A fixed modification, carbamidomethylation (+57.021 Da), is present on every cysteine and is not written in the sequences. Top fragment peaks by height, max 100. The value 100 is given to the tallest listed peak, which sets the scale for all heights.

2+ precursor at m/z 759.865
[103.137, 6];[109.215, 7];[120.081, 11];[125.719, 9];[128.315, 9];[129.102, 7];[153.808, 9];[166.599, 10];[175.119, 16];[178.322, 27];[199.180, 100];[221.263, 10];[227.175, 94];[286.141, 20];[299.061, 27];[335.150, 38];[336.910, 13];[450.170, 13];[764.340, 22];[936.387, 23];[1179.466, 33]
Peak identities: 175.119 [y1+]; 335.150 [y2+]; 450.170 [y3+]; 764.340 [y6+]; 936.387 [y8+]; 1179.466 [y11+]; 227.175 [b2+]; 199.180 [a2+]; 286.141 [internal LGD]
Hits:
#1 LLLGDAGDSLNDCR: 0.99
Modified residues: only the fixed ones | Intensity explained: 71% | Bond coverage: 7 of 13 | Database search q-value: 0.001 | Protein: E3 ubiquitin-protein ligase UHRF (XELAEV_18006024mg, A0A974E0E3) | Residues whose order the peaks leave open: G4-A6, G7-D8, S9-N11

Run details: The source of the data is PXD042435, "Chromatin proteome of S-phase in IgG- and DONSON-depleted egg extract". The sample material stems from Xenopus laevis. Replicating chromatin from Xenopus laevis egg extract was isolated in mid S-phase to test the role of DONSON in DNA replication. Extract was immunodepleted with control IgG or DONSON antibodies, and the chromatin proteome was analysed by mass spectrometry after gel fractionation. Sample conditions: material: egg extract replicating chromatin; fraction: band 07. The proteins underwent trypsin digestion. Measurements were performed with Orbitrap Fusion Lumos as the instrument.